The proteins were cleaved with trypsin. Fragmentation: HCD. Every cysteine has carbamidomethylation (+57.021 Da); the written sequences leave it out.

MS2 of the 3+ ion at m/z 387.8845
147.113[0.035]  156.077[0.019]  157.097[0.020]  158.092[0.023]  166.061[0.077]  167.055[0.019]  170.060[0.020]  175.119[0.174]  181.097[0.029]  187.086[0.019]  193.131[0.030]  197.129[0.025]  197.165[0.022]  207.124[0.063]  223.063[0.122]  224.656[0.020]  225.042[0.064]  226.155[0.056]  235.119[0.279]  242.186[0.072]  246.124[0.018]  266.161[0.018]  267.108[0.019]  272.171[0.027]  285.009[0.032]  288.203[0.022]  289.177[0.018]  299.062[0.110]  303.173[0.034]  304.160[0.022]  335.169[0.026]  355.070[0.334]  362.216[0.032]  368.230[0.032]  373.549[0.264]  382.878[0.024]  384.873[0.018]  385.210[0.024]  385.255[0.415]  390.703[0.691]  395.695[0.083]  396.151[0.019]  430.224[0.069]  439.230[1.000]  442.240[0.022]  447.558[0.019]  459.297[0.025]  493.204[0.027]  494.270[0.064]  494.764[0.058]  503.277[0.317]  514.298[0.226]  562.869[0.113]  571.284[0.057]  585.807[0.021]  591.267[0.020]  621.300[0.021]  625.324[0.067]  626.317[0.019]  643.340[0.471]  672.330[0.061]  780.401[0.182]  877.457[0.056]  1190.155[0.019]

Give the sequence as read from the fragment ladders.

Taking the precursor at m/z 387.8845 with its charge of 3+, we get a neutral mass of 1160.632 Da.

y series | from C-terminus | start H2O + H+ (19.018):
y1 175.119: +156.101 = R
y2 288.203: +113.084 = L/I
y3 385.255: +97.052 = P
y4 514.298: +129.043 = E
y5 643.340: +129.042 = E
y6 780.401: +137.061 = H
y7 877.457: +97.056 = P
From: last y ion; to: whole peptide (MH+); difference: 284.18 = tentatively K + R, order unknown

Putting the steps together: [284.18]PHEEPLR. This is not a full sequence. L is written for L/I.

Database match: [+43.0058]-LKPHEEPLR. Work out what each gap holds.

284.18 Da is [+43.0058]-LK, whose residues add up to 284.185.
The peptide's calculated mass is 1160.630 Da.

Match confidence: near certain, 99%
Peak assignments:
157.10 b1
158.09 y1-NH3
175.12 y1
193.13 y3^2
207.12 int PH-CO
226.16 int KP
235.12 int PH
267.11 int HE
288.20 y2
368.23 y3-NH3
385.26 y3
390.70 y6^2
396.15 int HEE
430.22 y7-H2O^2
439.23 y7^2
493.20 int PHEE
494.27 b8^2
494.76 y8-NH3^2
503.28 y8^2
514.30 y4
625.32 y5-H2O
626.32 y5-NH3
643.34 y5
780.40 y6
877.46 y7